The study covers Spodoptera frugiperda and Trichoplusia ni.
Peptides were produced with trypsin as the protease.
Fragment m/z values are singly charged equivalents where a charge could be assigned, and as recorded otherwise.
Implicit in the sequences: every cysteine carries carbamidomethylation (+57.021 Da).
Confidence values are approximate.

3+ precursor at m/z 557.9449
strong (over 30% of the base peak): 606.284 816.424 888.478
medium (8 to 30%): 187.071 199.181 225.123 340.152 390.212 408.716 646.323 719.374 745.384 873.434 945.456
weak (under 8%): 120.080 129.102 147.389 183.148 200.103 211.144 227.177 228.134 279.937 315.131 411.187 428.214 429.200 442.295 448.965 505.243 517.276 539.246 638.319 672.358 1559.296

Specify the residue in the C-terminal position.
R (arginine).

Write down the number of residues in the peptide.
A total of 15 residues.

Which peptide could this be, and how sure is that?
ELDAQVAEPITDSQR
Probability correct: 99%

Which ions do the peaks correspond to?
183.148,internal-PI-CO
187.071,internal-DA
200.103,internal-AQ
211.144,internal-PI
225.123,b2-H2O
228.134,internal-QV
315.131,internal-DAQ
340.152,b3-H2O
390.212,y3
408.716,y7++
411.187,b4-H2O
428.214,internal-LDAQ
429.200,b4
505.243,y4
539.246,b5-H2O
606.284,y5
638.319,b6-H2O
719.374,y6
816.424,y7
945.456,y8

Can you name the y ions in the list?
y3, y4, y5, y6, y7 and y8.

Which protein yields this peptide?
Synaptosomal-associated protein 29 (LOC113503064, A0A7E5WKM0, Trichoplusia ni), residues 189 to 203.

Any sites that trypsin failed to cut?
None.

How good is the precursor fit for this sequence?
The calculated m/z is 557.9443, so the error is +1.0 ppm.